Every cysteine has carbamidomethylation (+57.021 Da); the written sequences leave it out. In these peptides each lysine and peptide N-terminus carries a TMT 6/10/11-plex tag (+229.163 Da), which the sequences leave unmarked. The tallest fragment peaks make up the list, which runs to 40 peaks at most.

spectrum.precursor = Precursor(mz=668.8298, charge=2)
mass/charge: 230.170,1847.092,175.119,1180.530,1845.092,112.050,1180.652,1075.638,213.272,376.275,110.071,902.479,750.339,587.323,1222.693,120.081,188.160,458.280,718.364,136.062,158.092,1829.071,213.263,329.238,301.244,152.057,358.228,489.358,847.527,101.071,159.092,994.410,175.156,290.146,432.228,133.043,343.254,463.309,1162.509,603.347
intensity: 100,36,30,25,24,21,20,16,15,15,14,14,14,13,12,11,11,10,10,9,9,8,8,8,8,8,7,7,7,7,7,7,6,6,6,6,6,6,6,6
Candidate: IEDMMNQAR (0.99)
Chemical formula: C51[13C]4H94N15[15N]O18S2 | Precursor mass error: -2.1 ppm | Bonds covered: 4 of 8 | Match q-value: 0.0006 | Taxon: Homo sapiens
Peak annotations: intact tag (230.170), y1 (175.119), y6 (750.339), b3 (587.323), b4 (718.364), y1-17 (158.092), Imm-Q (101.071), y8 (994.410), b1 (343.254)

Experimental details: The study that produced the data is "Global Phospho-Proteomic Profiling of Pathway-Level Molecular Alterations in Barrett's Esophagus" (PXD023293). Organism of origin: Homo sapiens. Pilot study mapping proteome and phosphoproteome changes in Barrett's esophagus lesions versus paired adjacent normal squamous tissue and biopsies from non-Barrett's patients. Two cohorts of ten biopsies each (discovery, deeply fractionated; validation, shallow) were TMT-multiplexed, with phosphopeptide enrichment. The proteins underwent trypsin digestion. Acquired on Q Exactive HF-X. Where isotope peaks gave a fragment's charge, it was converted to its singly charged m/z.